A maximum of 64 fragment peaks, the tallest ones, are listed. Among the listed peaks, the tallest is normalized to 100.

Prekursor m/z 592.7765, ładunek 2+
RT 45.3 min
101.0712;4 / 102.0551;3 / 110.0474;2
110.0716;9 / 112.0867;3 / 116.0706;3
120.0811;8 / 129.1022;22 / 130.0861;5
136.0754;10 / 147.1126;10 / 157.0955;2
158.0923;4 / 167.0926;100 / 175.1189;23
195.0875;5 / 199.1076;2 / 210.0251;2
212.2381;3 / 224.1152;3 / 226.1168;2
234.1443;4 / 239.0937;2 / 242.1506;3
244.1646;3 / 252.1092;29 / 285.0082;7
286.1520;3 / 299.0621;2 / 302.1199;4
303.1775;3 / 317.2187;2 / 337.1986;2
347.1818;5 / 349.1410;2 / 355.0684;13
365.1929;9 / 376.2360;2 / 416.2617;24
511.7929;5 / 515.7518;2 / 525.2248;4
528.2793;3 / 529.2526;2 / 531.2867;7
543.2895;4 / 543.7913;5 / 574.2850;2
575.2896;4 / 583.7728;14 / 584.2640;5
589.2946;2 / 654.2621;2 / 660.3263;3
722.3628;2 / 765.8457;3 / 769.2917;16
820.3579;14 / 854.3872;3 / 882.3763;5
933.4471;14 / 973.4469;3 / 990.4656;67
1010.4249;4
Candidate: H[+57.0215]GIC[+57.0215]EDLQR 80%; alternatively [+57.0215]-HGIC[+57.0215]EDLQR 10%
The fragments leave the site open.
From protein: Cubilin (Cubn, Q9JLB4); Residues: 224-232; Observed mass: 1183.538 Da
Peak assignments (best match): 175.1189 y1 +R, 303.1775 y2 +Q, 416.2617 y3 +L, 531.2867 y4 +D, 660.3263 y5 +E, 820.3579 y6 +C[+57.0215], 933.4471 y7 +I, 990.4656 y8 +G, 252.1092 b2 +H[+57.0215]G, 365.1929 b3 +I, 525.2248 b4 +C[+57.0215], 654.2621 b5 +E, 769.2917 b6 +D, 882.3763 b7 +L, 1010.4249 b8 +Q, 158.0923 y1-NH3, 286.1520 y2-NH3, 973.4469 y8-NH3, 347.1818 b3-H2O, 167.0926 a1, 224.1152 a2, 337.1986 a3, 854.3872 a7, 583.7728 parent-H2O 2+, 584.2640 parent-NH3 2+, 242.1506 internal LQ, 101.0712 immonium Q, 102.0551 immonium E, 110.0716 immonium H, 112.0867 immonium R-NH3

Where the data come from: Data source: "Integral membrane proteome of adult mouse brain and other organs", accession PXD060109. The sample under study is from Mus musculus. Proteins were digested with trypsin.